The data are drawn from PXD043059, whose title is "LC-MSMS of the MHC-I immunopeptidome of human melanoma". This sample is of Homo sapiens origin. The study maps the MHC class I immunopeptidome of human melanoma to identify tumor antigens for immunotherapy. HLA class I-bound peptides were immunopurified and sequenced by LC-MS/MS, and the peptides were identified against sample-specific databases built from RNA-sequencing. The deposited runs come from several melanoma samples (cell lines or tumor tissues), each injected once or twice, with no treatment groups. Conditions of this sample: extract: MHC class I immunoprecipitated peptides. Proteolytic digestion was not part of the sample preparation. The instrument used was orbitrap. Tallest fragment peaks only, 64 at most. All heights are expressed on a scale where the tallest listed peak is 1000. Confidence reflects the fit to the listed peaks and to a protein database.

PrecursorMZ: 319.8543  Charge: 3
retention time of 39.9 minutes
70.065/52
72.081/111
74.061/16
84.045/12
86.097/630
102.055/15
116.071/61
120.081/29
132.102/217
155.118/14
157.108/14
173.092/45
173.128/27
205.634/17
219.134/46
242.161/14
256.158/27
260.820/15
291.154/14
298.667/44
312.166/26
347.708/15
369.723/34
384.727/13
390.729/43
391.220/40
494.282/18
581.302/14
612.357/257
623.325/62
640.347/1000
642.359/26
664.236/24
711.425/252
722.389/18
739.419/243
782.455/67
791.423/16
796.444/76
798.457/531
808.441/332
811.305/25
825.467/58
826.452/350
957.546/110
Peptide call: RPRTEVSL
Confidence: 99%
Formula: C40H72N14O13 | Monoisotopic mass: 956.5403 Da | Precursor mass error: +0.8 ppm | Cleavages seen: 5 of 7 | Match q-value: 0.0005 | Species: Homo sapiens | Order not shown by the fragments: R1-R3
Interpreted peaks: {"imm. P": 70.065, "imm. V": 72.081, "imm. T": 74.061, "imm. E-H2O": 84.045, "imm. L/I": 86.097, "imm. E": 102.055, "y1": 132.102, "b3++": 205.634, "y2": 219.134, "b4++": 256.158, "b5-NH3++": 312.166, "b4-NH3": 494.282, "a5": 612.357, "b5-NH3": 623.325, "b5": 640.347, "a6": 711.425, "b6-NH3": 722.389, "b6": 739.419, "a7": 798.457, "b7-H2O": 808.441, "b7": 826.452, "precursor": 957.546}